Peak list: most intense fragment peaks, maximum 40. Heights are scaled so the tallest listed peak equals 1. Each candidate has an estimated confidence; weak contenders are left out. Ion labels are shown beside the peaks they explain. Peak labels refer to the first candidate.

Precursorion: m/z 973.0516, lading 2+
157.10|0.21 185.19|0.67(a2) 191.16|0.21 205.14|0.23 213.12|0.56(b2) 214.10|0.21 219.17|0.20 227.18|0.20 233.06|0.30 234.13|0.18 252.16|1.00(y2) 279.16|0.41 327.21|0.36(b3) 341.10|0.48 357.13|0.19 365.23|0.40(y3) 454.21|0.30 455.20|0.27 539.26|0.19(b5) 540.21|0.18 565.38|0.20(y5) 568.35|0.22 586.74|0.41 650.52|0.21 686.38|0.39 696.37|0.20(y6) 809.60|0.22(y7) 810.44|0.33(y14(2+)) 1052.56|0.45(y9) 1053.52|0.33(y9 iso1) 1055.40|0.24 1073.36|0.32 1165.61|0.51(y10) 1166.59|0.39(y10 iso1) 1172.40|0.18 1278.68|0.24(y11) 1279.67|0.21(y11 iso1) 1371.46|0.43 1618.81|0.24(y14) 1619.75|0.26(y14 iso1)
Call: LVNPDQLLNEIMSILPK(+8.01) (prob. 0.99)
Chemical formula: C81[13C]6H149N19[15N]2O26S
Theoretical neutral mass: 1944.0845 Da
Intensity explained: 53%
Protein match: Maternal embryonic leucine zipper kinase (MELK, Q14680)
Residues: 568-584
Taxon: Homo sapiens
Neutral mass: 1944.089 Da
Residues whose order the peaks leave open: L1-V2, P4-D5, N9-E10, S13-I14, P16-K17

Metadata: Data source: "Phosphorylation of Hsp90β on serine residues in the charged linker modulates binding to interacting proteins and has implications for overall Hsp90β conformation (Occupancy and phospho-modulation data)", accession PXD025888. organism=Homo sapiens. Analysis was carried out on Orbitrap Fusion. Fragment m/z values are accurate only to about 0.5.